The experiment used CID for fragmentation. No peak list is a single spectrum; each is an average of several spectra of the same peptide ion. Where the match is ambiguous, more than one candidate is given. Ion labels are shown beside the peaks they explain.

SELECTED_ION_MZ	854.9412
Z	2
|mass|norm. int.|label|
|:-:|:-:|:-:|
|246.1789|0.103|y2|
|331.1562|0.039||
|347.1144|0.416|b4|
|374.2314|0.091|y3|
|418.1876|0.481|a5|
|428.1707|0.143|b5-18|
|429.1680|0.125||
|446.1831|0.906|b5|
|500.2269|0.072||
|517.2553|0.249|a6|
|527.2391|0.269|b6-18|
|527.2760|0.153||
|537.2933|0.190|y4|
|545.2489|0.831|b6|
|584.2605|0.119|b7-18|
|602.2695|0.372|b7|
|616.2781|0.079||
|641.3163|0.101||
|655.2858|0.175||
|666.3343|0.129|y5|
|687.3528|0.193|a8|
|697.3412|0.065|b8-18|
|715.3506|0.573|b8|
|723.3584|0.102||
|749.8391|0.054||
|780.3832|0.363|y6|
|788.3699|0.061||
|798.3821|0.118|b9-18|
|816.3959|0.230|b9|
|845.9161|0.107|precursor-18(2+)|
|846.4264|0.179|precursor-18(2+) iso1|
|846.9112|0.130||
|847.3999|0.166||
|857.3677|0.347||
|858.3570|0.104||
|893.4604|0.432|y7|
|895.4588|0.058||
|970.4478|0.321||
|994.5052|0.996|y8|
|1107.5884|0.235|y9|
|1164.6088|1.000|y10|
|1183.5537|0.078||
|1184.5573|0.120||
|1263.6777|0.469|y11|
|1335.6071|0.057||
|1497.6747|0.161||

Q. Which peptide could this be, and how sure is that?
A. SGSDVVGITINEYQVK 0.99

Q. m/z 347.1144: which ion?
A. At m/z 347.1144: b4, corresponding to the first 4 residues (SGSD), charge 1+.

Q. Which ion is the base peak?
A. The peak at m/z 1164.6088 is y10: the last 10 residues (GITINEYQVK), charge 1+.

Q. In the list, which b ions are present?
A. b4, b5, b6, b7, b8 and b9.

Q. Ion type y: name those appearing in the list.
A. y2, y3, y4, y5, y6, y7, y8, y9, y10 and y11.